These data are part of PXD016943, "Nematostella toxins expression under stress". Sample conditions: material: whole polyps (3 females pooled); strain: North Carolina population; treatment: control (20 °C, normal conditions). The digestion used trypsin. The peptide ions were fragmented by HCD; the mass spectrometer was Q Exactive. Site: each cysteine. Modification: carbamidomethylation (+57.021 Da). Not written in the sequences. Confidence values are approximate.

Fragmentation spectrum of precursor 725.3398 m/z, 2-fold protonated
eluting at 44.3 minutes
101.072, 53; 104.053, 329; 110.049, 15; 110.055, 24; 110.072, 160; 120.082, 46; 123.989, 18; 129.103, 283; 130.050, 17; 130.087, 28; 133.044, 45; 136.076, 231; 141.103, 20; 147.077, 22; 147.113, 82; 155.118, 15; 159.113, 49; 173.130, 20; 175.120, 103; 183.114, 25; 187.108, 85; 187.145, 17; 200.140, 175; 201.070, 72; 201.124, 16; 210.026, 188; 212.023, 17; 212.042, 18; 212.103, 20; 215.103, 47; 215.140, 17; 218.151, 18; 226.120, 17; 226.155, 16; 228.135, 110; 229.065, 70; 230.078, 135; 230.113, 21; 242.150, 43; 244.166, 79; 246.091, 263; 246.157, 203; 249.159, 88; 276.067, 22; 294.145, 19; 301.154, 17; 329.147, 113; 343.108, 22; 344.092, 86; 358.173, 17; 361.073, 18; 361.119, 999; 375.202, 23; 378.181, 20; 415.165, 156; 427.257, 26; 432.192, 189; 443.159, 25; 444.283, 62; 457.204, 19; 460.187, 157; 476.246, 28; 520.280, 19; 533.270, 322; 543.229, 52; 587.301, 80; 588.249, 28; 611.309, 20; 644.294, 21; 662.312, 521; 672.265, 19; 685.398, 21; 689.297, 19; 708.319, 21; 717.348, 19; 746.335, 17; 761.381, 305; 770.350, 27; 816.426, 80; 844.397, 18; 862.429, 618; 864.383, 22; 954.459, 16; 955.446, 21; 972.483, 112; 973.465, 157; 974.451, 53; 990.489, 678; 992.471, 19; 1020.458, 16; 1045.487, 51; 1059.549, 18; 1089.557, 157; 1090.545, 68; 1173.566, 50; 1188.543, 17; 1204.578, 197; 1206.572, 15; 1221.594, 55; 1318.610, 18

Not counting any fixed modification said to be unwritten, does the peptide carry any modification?
Nope.

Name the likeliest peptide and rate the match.
1. MNDVQTVEGTEAR	99%

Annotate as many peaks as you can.
101.07 is imm Q; 104.05 is imm M; 173.13 is internal TV-CO; 175.12 is y1+; 183.11 is internal TV-H2O; 187.11 is internal DV-CO; 200.14 is internal VQ-CO; 201.12 is internal TV; 212.10 is internal QT-H2O; 215.10 is internal DV; 228.14 is internal VQ; 229.07 is b2-NH3+; 230.08 is internal ND; 230.11 is internal QT; 246.09 is b2+; 246.16 is y2+; 329.15 is internal NDV; 343.11 is b3-H2O+; 344.09 is b3-NH3+; 358.17 is y3-NH3+; 361.12 is b3+; 375.20 is y3+; 432.19 is a4+; 443.16 is b4-NH3+; 457.20 is internal NDVQ; 460.19 is b4+; 476.25 is y4+; 533.27 is y5+; 588.25 is b5+; 662.31 is y6+; 672.27 is b6-NH3+; 689.30 is b6+; 761.38 is y7+; 770.35 is b7-H2O+; 862.43 is y8+; 972.48 is y9-H2O+; 973.47 is y9-NH3+; 990.49 is y9+; 1089.56 is y10+; 1204.58 is y11+

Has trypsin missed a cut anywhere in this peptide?
Zero missed sites.

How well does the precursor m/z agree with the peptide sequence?
m/z (calc) = 725.3356; error = +5.9 ppm.